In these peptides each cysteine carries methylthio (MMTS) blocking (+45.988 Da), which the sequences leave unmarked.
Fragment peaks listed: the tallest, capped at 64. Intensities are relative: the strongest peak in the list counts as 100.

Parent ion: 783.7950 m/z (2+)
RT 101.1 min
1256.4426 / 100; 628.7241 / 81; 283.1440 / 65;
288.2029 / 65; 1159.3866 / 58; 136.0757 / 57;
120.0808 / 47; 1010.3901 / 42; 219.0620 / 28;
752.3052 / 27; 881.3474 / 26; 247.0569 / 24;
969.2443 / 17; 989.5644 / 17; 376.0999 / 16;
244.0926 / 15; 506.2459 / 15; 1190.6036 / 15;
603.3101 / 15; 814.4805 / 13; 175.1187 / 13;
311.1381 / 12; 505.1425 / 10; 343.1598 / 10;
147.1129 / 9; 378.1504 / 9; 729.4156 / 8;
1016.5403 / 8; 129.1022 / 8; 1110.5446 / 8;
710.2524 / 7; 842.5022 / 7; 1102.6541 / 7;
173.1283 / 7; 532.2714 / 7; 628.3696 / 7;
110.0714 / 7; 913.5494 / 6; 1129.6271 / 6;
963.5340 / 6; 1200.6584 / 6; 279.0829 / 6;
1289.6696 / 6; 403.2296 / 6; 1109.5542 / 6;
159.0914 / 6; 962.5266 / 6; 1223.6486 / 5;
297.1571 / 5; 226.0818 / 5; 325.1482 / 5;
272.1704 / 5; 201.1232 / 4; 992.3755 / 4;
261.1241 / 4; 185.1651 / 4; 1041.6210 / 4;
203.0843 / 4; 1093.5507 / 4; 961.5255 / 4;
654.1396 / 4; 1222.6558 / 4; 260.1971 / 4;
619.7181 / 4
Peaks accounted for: 120.0808 (Imm-F); 136.0757 (Imm-Y); 175.1187 (y1); 219.0620 (internal-PC-CO); 247.0569 (internal-PC); 261.1241 (internal-YP); 283.1440 (a2); 288.2029 (y2); 311.1381 (b2); 376.0999 (internal-PCE); 403.2296 (y3); 505.1425 (internal-PCEE); 532.2714 (y4); 603.3101 (y5); 619.7181 (y10-H2O^2+); 628.7241 (y10^2+); 654.1396 (internal-PCEEC); 710.2524 (y11^2+); 752.3052 (y6); 881.3474 (y7); 992.3755 (y8-H2O); 1010.3901 (y8); 1159.3866 (y9); 1256.4426 (y10)
First choice: FYPCEECAEDIR (firm)
Molecular formula: C65H95N15O22S4
Bonds covered: 11 of 11
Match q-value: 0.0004
Protein's organism: Rattus norvegicus
Observed mass: 1565.575 Da

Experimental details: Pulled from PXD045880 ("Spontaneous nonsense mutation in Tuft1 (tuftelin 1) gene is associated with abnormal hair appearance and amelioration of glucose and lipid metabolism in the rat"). The biological source of the sample is Rattus norvegicus. Proteolysis: trypsin. Precursors were fragmented using HCD; instrument: Orbitrap Exploris 480.